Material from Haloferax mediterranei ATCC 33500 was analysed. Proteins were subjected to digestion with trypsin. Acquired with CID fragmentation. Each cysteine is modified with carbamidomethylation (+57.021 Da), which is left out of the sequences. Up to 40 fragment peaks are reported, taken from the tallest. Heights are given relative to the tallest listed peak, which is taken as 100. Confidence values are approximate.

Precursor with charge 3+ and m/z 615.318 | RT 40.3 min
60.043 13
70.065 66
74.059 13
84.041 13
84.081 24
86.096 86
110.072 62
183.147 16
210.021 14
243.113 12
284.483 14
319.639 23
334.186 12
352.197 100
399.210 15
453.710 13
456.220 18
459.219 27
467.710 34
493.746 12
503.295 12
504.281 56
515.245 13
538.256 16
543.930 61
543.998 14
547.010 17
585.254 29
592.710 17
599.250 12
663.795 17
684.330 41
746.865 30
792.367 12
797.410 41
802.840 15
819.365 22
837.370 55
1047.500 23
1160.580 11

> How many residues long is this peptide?
Its length is 17 residues.

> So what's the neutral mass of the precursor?
By the relation M = (m/z − 1.00728) × 3, M is 1842.932 Da.

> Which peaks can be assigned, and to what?
74.059 -> y1 2+ +K; 456.220 -> y4 +HGD; 585.254 -> y5 +E; 684.330 -> y6 +V; 797.410 -> y7 +I; 399.210 -> y7 2+; 504.281 -> y9 2+ +PI; 746.865 -> y14 2+; 543.930 -> y15 3+ +H; 352.197 -> b3 +TLH; 837.370 -> b8; 467.710 -> b9 2+ +P; 1047.500 -> b10 +I; 1160.580 -> b11 +I; 334.186 -> b3-H2O; 819.365 -> b8-H2O; 515.245 -> b10-H2O 2+; 60.043 -> imm. S; 70.065 -> imm. P; 84.081 -> imm. K-NH3; 86.096 -> imm. L/I; 110.072 -> imm. H

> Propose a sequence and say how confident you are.
TLHPEDGSPIIVEHGDK (prob. 90%)